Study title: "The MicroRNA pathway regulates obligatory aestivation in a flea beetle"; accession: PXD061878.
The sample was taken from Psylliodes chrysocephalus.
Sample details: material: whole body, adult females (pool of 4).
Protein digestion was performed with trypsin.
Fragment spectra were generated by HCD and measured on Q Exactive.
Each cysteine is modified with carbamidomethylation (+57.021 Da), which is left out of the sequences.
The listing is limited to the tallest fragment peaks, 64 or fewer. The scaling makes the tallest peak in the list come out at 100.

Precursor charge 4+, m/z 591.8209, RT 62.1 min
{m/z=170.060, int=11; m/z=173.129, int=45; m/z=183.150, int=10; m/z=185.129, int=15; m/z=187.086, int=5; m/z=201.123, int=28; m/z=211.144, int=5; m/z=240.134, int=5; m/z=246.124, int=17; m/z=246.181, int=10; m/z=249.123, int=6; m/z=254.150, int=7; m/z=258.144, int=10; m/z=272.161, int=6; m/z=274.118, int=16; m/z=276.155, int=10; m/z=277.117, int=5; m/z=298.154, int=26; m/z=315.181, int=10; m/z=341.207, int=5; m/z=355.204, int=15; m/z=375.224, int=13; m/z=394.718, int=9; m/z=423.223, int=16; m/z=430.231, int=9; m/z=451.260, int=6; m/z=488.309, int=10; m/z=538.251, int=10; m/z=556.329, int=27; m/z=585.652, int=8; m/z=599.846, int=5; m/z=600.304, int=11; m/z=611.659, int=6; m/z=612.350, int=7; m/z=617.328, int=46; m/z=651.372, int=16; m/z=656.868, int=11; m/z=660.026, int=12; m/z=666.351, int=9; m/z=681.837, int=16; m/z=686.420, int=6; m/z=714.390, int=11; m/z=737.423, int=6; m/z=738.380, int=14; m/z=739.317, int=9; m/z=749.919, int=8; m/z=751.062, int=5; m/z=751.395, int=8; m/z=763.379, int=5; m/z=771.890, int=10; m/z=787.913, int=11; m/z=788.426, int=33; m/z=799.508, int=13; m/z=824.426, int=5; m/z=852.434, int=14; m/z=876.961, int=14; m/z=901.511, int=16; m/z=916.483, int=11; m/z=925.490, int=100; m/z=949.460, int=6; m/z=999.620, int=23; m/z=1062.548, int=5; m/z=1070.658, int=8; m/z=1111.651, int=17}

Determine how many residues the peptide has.
A total of 21 residues.

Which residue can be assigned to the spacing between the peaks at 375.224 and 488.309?
Difference 113.085, in line with leucine or isoleucine (L/I) (residue mass 113.084).

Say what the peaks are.
276.155 (y2); 375.224 (y3); 488.309 (y4); 651.372 (y5); 788.426 (y6); 394.718 (y6++); 901.511 (y7); 451.260 (y7++); 1111.651 (y9); 556.329 (y9++); 599.846 (y10++); 656.868 (y12++); 771.890 (y14++); 876.961 (y16++); 925.490 (y17++); 617.328 (y17+++); 660.026 (y18+++); 751.062 (y20+++); 201.123 (b2); 612.350 (b5); 355.204 (b6++); 258.144 (y2-H2O); 763.379 (y14-NH3++); 916.483 (y17-H2O++); 173.129 (a2); 183.150 (int. PL-CO); 211.144 (int. PL); 246.124 (int. SW-CO); 274.118 (int. SW); 315.181 (int. WK); 423.223 (int. PPLD); 538.251 (int. PPLDD); 751.395 (y20+++ iso1)

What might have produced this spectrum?
- LSWKPPLDDGGSPILHYIVEK [high, 99%]

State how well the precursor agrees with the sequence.
The computed m/z is 591.8204; the error is therefore +0.8 ppm.